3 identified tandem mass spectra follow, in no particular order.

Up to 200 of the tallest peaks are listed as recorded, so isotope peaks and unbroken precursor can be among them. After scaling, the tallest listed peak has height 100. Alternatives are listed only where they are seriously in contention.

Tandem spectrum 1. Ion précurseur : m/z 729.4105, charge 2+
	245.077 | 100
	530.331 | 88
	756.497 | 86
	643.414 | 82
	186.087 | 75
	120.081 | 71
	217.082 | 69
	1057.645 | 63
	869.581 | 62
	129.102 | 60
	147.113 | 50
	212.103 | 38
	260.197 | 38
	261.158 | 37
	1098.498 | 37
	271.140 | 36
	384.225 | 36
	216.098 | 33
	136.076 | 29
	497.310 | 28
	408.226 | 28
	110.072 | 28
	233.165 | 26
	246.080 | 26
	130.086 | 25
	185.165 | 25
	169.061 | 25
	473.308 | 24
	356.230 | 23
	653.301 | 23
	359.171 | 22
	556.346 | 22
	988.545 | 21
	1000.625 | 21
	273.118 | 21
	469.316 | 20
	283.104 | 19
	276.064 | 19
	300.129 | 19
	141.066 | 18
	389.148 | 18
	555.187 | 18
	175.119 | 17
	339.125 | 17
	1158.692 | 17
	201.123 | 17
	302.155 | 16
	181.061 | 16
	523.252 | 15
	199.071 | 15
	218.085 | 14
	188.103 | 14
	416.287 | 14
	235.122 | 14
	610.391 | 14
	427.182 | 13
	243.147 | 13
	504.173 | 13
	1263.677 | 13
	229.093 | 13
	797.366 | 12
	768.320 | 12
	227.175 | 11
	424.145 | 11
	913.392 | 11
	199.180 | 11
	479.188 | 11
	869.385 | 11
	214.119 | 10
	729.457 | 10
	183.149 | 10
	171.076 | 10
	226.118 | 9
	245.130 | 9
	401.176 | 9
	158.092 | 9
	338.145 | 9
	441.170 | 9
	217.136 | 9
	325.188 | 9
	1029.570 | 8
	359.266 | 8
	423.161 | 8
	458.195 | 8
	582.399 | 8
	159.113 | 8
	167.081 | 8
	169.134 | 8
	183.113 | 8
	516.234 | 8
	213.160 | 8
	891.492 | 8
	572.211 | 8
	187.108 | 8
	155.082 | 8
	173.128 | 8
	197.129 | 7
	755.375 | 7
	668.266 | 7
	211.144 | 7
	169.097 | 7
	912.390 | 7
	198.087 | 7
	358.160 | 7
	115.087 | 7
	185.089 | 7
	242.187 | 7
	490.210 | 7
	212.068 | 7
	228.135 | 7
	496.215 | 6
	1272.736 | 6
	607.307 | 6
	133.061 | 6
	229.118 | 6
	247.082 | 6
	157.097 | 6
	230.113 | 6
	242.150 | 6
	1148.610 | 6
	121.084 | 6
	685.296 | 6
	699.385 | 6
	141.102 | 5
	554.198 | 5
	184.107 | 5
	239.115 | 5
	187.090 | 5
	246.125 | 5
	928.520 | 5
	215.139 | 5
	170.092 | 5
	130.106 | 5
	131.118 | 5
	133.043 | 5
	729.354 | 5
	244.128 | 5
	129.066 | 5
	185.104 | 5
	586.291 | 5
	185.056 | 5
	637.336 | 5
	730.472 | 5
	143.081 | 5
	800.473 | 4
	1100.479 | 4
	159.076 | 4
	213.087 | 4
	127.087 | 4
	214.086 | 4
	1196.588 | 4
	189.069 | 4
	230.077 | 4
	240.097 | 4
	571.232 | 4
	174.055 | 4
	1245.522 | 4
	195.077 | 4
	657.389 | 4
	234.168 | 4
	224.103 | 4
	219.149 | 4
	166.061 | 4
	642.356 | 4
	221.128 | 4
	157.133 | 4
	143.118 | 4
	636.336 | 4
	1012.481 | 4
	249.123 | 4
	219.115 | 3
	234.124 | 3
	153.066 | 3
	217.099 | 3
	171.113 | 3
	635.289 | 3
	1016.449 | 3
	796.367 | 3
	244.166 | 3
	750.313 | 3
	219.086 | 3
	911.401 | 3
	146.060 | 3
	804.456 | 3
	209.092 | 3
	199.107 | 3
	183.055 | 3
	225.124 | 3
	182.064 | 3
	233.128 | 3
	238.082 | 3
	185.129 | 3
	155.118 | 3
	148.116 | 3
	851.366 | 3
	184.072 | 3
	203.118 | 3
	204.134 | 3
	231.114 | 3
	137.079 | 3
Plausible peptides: {"ANNTGMIILGGGVIK": "confident"}
Modifications: none; Formula: C63H112N18O19S; Calculated monoisotopic mass: 1456.8072 Da; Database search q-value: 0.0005; Residues the ladder does not order: A1-N2
Annotated peaks:
y1: 147.113
y2: 260.197
y3: 359.266
y4: 416.287
y5: 473.308
y6: 530.331
y7: 643.414
y8: 756.497
y9: 869.581
y10: 1000.625
y11: 1057.645
y12: 1158.692
y13: 1272.736
b2: 186.087
b3: 300.129
b4: 401.176
b5: 458.195
y1-H2O: 129.102
y1-NH3: 130.086
y2-H2O: 242.187
b2-NH3: 169.061
b3-NH3: 283.104
b5-NH3: 441.170
b6-H2O: 571.232
b6-NH3: 572.211
b7-NH3: 685.296
a2: 158.092
GGV internal: 214.119
LGG internal: 228.135
GGGV internal: 271.140
NTG internal: 273.118
GMI internal: 302.155
y1-H2O isotope: 130.106
y1 isotope: 148.116
b2 isotope: 187.090

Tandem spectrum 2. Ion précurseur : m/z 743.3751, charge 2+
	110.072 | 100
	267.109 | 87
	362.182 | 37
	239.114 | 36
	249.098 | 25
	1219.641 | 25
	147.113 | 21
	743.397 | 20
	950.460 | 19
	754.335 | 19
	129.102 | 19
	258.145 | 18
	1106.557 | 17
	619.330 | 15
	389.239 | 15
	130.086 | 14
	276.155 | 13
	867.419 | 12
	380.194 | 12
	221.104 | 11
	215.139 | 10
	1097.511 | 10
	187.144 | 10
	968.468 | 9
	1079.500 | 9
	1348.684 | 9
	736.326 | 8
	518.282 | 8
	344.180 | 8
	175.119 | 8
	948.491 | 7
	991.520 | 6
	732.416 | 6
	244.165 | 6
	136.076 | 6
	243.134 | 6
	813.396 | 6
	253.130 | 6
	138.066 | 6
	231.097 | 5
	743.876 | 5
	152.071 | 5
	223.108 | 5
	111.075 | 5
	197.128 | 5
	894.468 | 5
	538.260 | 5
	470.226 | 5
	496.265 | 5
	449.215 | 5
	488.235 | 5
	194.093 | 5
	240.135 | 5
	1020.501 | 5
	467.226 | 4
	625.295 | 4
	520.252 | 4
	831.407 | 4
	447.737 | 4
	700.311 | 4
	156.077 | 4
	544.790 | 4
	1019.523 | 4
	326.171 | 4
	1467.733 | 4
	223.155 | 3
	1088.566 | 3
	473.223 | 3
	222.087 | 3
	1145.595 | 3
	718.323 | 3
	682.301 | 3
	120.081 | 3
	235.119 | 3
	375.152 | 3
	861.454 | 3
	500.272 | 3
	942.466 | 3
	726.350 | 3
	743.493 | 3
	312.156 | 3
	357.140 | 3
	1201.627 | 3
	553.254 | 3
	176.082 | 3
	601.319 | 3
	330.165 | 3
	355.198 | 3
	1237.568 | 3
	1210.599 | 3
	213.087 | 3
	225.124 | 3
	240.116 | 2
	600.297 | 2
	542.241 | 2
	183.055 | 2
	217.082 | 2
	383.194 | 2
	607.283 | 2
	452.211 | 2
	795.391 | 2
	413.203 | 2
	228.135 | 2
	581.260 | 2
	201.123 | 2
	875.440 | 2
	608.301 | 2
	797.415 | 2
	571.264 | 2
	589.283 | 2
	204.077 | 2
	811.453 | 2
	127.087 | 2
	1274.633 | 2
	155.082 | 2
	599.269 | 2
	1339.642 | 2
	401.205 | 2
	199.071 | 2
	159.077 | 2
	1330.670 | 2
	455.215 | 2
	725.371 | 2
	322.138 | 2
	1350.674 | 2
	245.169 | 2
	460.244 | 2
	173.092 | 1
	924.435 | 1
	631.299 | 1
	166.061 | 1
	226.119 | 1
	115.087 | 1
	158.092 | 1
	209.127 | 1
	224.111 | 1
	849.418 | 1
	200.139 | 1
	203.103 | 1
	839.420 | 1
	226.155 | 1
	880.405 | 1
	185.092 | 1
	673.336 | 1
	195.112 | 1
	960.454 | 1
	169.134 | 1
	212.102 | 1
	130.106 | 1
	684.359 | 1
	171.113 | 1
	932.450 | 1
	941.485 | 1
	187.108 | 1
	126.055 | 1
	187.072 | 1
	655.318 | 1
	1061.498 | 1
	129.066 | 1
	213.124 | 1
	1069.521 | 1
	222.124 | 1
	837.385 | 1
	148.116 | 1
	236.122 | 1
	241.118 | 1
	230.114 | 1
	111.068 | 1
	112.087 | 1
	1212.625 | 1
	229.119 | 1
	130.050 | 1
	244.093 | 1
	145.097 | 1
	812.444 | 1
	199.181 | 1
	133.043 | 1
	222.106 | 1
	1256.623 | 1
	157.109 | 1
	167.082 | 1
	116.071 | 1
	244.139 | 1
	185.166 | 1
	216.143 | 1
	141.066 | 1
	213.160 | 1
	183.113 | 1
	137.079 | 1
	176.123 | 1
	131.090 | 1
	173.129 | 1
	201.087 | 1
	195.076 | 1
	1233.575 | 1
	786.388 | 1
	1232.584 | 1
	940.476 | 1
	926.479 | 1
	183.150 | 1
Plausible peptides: {"HELSASEITELEK": "confident"}
Modifications: none; Formula: C63H104N16O25; Calculated monoisotopic mass: 1484.7359 Da; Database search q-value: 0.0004; Residues the ladder does not order: none
Annotated peaks:
y1: 147.113
y2: 276.155
y3: 389.239
y4: 518.282
y5: 619.330
y6: 732.416
y7: 861.454
y8: 948.491
y9: 1019.523
y10: 1106.557
y11: 1219.641
y12: 1348.684
b2: 267.109
b3: 380.194
b4: 467.226
b5: 538.260
b6: 625.295
b7: 754.335
b8: 867.419
b9: 968.468
b10: 1097.511
b11: 1210.599
b12: 1339.642
y1-H2O: 129.102
y1-NH3: 130.086
y2-H2O: 258.145
y4-H2O: 500.272
y5-H2O: 601.319
y11-H2O: 1201.627
y12-H2O: 1330.670
b2-H2O: 249.098
b3-H2O: 362.182
b4-H2O: 449.215
b5-H2O: 520.252
b6-H2O: 607.283
b7-H2O: 736.326
b8-H2O: 849.418
b9-H2O: 950.460
b10-H2O: 1079.500
a2: 239.114
a8: 839.420
a9: 940.476
a10: 1069.521
SA-H2O internal: 141.066
SA internal: 159.077
LS-CO internal: 173.129
LS-H2O internal: 183.113
IT-CO internal: 187.144
IT-H2O internal: 197.128
SE-H2O internal: 199.071
LS internal: 201.123
TE-CO internal: 203.103
TE-H2O internal: 213.087
IT internal: 215.139
SE internal: 217.082
EL-H2O internal: 225.124
TE internal: 231.097
EL internal: 243.134
ELS-H2O internal: 312.156
EIT-H2O internal: 326.171
ELS internal: 330.165
EIT internal: 344.180
SASE internal: 375.152
ELSA internal: 401.205
EITE internal: 473.223
H immonium: 110.072
H immonium isotope: 111.075
y1-H2O isotope: 130.106
y1-NH3 isotope: 131.090
y1 isotope: 148.116
IT internal isotope: 216.143
a2 isotope: 240.116
a2 2nd isotope: 241.118
EL internal isotope: 244.139

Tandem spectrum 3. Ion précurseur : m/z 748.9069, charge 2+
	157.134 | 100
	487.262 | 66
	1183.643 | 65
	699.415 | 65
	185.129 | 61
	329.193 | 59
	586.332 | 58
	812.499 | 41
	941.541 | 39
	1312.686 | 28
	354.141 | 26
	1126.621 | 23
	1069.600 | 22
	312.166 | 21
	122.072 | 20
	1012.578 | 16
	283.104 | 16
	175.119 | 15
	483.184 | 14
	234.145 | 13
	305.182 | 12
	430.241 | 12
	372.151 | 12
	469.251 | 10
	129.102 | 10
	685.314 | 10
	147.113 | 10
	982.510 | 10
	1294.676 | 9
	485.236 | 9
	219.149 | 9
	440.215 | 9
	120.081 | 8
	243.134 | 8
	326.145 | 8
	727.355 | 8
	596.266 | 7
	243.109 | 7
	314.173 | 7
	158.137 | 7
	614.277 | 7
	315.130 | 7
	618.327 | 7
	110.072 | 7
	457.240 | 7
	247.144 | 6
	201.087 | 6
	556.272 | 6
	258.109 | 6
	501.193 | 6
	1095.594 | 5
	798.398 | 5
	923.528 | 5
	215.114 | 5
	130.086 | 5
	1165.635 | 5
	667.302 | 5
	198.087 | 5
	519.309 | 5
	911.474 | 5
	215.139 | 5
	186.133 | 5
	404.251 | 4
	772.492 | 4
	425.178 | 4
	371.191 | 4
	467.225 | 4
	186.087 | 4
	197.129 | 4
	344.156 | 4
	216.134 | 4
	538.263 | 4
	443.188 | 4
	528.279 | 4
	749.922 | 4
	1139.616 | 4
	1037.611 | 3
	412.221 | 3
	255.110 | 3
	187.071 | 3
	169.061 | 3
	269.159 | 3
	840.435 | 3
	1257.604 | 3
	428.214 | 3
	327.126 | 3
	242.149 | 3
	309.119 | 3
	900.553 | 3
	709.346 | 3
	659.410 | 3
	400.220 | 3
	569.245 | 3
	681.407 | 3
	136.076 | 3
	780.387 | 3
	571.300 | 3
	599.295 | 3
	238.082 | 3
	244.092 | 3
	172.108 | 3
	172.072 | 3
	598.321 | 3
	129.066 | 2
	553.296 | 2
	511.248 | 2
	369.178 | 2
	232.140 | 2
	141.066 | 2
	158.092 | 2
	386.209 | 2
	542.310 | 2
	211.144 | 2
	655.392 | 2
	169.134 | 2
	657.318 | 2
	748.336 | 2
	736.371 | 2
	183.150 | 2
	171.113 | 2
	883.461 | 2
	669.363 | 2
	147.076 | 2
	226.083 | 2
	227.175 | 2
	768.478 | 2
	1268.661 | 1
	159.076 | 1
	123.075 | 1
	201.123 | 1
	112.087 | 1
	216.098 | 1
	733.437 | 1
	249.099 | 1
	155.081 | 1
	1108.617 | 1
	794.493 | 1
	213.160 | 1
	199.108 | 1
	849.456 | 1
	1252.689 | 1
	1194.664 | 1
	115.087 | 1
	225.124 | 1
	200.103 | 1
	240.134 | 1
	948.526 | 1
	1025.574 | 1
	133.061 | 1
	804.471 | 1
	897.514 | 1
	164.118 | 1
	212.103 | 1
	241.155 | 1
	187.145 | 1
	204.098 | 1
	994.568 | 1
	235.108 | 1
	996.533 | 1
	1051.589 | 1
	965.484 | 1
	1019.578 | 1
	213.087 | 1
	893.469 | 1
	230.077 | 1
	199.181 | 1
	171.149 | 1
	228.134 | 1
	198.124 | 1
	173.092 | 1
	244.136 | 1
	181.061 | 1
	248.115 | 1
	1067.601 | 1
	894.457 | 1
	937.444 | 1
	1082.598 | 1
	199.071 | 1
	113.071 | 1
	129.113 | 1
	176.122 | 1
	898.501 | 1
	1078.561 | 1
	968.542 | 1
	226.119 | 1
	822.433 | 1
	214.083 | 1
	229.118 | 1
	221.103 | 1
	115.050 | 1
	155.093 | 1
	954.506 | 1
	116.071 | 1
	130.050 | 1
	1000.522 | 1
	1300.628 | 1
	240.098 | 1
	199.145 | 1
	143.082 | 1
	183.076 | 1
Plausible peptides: {"ALEGGGAEIIVGTPGR": "confident"}
Modifications: none; Formula: C64H109N19O22; Calculated monoisotopic mass: 1495.7995 Da; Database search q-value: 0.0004; Residues the ladder does not order: A1-L2
Annotated peaks:
y1: 175.119
y2: 232.140
y3: 329.193
y4: 430.241
y5: 487.262
y6: 586.332
y7: 699.415
y8: 812.499
y9: 941.541
y10: 1012.578
y11: 1069.600
y12: 1126.621
y13: 1183.643
y14: 1312.686
b2: 185.129
b3: 314.173
b4: 371.191
b5: 428.214
b6: 485.236
b7: 556.272
b8: 685.314
b9: 798.398
y1-NH3: 158.092
y2-NH3: 215.114
y3-NH3: 312.166
y5-H2O: 469.251
y7-H2O: 681.407
y8-H2O: 794.493
y9-H2O: 923.528
y10-H2O: 994.568
y11-H2O: 1051.589
y12-H2O: 1108.617
y13-H2O: 1165.635
y14-H2O: 1294.676
b6-H2O: 467.225
b7-H2O: 538.263
b8-H2O: 667.302
b9-H2O: 780.387
b10-H2O: 893.469
a2: 157.134
a5: 400.220
a6: 457.240
a7: 528.279
a8: 657.318
GG internal: 115.050
GA internal: 129.066
GT-H2O internal: 141.066
PG internal: 155.081
GT internal: 159.076
EG-H2O internal: 169.061
TP-CO internal: 171.113
GGG internal: 172.072
AE-CO internal: 173.092
AE-H2O internal: 183.076
GGA internal: 186.087
EG internal: 187.071
TP internal: 199.108
II-CO internal: 199.181
AE internal: 201.087
IV internal: 213.160
LE-CO internal: 215.139
LE-H2O internal: 225.124
EGG-H2O internal: 226.083
II internal: 227.175
GAE-H2O internal: 240.098
GGGA internal: 243.109
LE internal: 243.134
EGG internal: 244.092
GAE internal: 258.109
GGAE internal: 315.130
R-NH3 immonium: 112.087
R immonium: 129.113
a2 isotope: 158.137
y1 isotope: 176.122
b2 isotope: 186.133
LE internal isotope: 244.136

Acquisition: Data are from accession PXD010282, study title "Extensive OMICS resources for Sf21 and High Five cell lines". The study's record names Spodoptera frugiperda and Trichoplusia ni. Digest: trypsin. Processing: isotope clusters collapsed and converted to charge 1; other peaks left as measured.